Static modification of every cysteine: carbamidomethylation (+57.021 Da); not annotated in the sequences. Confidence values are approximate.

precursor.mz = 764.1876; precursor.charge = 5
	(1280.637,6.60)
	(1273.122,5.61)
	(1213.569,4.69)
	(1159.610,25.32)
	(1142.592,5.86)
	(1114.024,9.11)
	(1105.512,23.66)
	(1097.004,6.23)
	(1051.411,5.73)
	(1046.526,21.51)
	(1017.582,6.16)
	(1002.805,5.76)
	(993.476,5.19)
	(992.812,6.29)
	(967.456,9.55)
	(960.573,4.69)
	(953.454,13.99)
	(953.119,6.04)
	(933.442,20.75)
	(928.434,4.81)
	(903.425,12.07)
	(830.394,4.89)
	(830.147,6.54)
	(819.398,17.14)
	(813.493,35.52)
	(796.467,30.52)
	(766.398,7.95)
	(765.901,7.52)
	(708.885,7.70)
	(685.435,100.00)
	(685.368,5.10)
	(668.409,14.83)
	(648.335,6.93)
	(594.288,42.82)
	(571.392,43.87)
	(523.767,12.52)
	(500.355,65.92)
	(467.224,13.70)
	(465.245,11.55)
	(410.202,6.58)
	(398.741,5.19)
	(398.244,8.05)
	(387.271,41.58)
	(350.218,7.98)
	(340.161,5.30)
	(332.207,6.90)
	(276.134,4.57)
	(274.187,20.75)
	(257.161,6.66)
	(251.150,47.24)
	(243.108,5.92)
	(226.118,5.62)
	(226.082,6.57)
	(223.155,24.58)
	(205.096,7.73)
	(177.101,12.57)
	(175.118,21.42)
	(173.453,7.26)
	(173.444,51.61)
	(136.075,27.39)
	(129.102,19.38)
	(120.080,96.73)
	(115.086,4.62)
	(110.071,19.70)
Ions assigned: 175.118 -> y1, 274.187 -> y2, 387.271 -> y3, 500.355 -> y4, 571.392 -> y5, 685.435 -> y6, 813.493 -> y7, 1017.582 -> y9, 251.150 -> b2, 350.218 -> b3, 465.245 -> b4, 594.288 -> b5, 819.398 -> b7, 410.202 -> b7++, 933.442 -> b8, 467.224 -> b8++, 1046.526 -> b9, 523.767 -> b9++, 1159.610 -> b10, 765.901 -> b13++, 903.425 -> b15++, 967.456 -> b16++, 1105.512 -> b18++, 953.119 -> b24+++, 257.161 -> y2-NH3, 668.409 -> y6-NH3, 796.467 -> y7-NH3, 398.741 -> y7-NH3++, 332.207 -> b3-H2O, 1142.592 -> b10-NH3, 1097.004 -> b18-NH3++, 223.155 -> a2, 177.101 -> GF-CO internal, 205.096 -> GF internal, 226.118 -> PQ internal, 243.108 -> QN internal, 276.134 -> QF internal, 340.161 -> PQN internal, 110.071 -> imm. H, 120.080 -> imm. F, 136.075 -> imm. Y, 766.398 -> b13++ isotope, 953.454 -> b24+++ isotope
Likeliest peptide: HLVDEPQNLIKQN(+0.98)CDQFEKLGEYGFQNALIVR (prob. 50%); else HLVDEPQNLIKQ(+0.98)NCDQFEKLGEYGFQNALIVR (prob. 45%)
Too few site-determining ions to place the modification firmly.
Source protein: Albumin (ALB, P02769)
Location: 402-433
Protein's organism: Bos taurus
Precursor neutral mass: 3815.902 Da

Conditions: The sample is from Homo sapiens. Human intrahepatic cholangiocyte organoids were grown in hydrogels made from decellularized human liver extracellular matrix or in mouse tumor-derived basement membrane extract. Cells were labelled with heavy SILAC amino acids so that cell-produced proteins could be separated from hydrogel-derived ECM, and cell-free hydrogels served as negative controls. Sample details: run type: medium control; material: liver extracellular matrix hydrogel without cells; medium: human liver extracellular matrix hydrogel. The digesting enzyme was trypsin. MS/MS on Orbitrap Fusion, fragmentation by HCD.